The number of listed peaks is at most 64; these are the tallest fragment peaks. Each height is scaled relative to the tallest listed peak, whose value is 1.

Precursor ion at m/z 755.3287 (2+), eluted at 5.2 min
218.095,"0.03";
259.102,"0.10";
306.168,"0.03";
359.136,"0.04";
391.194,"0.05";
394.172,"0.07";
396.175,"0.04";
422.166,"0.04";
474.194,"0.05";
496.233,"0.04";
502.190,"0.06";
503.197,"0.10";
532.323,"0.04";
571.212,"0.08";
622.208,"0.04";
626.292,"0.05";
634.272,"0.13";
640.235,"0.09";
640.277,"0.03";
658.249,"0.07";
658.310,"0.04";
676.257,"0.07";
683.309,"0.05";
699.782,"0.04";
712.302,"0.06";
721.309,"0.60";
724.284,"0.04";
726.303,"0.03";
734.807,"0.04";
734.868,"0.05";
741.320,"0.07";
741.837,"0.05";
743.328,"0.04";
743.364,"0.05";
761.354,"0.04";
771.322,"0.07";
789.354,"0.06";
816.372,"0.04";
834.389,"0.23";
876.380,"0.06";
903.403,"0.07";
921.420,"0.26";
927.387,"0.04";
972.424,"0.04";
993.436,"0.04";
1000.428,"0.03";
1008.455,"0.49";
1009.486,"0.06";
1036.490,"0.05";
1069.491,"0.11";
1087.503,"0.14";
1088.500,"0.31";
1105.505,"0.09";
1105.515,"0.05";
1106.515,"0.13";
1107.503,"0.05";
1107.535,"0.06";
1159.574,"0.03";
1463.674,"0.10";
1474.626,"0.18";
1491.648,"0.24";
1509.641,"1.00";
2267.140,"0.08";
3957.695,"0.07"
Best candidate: SGN[-17.0265]YPSSLSNETDR
How sure: 0.40
Alternatives: -
Assigned peaks:
1509.641 → parent
721.309 → y6
1008.455 → y9
1088.500 → y10-NH3
921.420 → y8
834.389 → y7
1087.503 → y10-H2O
634.272 → y5
571.212 → b6-H2O
771.322 → b8-H2O
676.257 → b7
658.249 → b7-H2O
903.403 → y8-H2O
502.190 → b5
876.380 → b9
789.354 → b8
474.194 → a5
683.309 → y12^2+
1105.515 → y10
391.194 → y3
972.424 → b10-H2O
816.372 → y7-H2O

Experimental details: Sampled organism(s): Mus musculus. The sample: material: sperm; genotype: wild type; extract: urea lysate, trypsin digest. Digestion: trypsin. The mass spectrometer used for acquisition was timsTOF Pro.